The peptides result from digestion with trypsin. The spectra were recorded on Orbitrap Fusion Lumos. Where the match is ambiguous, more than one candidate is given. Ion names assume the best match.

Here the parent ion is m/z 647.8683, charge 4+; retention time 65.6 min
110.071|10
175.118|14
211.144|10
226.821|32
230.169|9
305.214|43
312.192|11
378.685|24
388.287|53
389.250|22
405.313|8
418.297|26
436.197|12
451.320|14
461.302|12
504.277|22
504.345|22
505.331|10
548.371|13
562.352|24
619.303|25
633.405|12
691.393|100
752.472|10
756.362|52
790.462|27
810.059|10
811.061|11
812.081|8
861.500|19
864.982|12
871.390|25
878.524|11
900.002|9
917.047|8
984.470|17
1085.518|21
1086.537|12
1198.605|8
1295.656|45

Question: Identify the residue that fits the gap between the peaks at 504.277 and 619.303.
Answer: The difference is 115.026, which corresponds to aspartate (D), residue mass 115.027.

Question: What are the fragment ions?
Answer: 110.071 is imm. H | 175.118 is y1 | 211.144 is int PL | 305.214 is whole tag | 312.192 is int PLT | 378.685 is y6++ | 389.250 is y3 | 418.297 is b1 | 436.197 is y7++ | 504.277 is y4 | 504.345 is int AK[+304.2071] | 505.331 is b2 | 562.352 is b3 | 619.303 is y5 | 691.393 is b4 | 752.472 is b9++ | 756.362 is y6 | 790.462 is b5 | 861.500 is b6 | 871.390 is y7 | 900.002 is y13++ | 917.047 is b12++ | 984.470 is y8 | 1085.518 is y9 | 1198.605 is y10 | 1295.656 is y11

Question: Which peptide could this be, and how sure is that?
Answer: [+304.2071]-ISGEVAK[+304.2071]PLTLDHDDLTR [very high, 99%]

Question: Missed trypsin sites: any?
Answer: None were missed.

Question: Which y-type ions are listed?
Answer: y1, y3, y4, y5, y6, y7, y8, y9, y10, y11 and y13.